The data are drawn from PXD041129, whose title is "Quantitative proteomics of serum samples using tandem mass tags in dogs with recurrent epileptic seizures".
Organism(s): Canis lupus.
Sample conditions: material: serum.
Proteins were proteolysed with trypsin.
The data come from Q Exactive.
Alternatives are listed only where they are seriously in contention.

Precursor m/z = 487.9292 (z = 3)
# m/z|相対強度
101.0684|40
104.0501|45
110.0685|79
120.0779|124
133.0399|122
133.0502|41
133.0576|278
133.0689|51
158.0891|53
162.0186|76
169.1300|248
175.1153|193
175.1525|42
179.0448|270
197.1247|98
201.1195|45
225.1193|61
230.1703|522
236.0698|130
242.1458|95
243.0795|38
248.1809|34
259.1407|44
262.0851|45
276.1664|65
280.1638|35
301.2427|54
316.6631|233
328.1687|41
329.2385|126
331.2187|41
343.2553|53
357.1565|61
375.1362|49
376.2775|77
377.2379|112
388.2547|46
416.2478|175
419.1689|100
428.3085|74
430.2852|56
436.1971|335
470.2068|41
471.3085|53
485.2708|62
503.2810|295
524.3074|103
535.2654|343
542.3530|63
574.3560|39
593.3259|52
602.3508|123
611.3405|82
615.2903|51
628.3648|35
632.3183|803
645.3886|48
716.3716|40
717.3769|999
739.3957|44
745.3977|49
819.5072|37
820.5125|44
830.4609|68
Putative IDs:
#1 [TMT6plex]-WSVDLPVC[Carbamidomethyl]TR	0.99
Modified residues: a TMT 6/10/11-plex tag on the N-terminus and carbamidomethylation on C8; Elemental formula: C62[13C]4H105N16[15N]O18S; Calculated monoisotopic mass: 1460.7649 Da; Precursor mass error: +0.6 ppm; Explained intensity: 56%; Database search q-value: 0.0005; From protein: Beta-2-glycoprotein 1 (APOH, P33703); Observed mass: 1460.766 Da; Residues whose order the peaks leave open: T9-R10
Peak annotations: 230.1703 = whole tag; 259.1407 = y2-NH3; 262.0851 = internal C[Carbamidomethyl]T; 276.1664 = y2; 316.6631 = y5++; 357.1565 = internal PVC[Carbamidomethyl]; 388.2547 = a1; 416.2478 = b1; 419.1689 = y3-NH3; 436.1971 = y3; 485.2708 = b2-H2O; 503.2810 = b2; 535.2654 = y4; 574.3560 = a3; 602.3508 = b3; 615.2903 = y5-NH3; 632.3183 = y5; 717.3769 = b4; 745.3977 = y6; 830.4609 = b5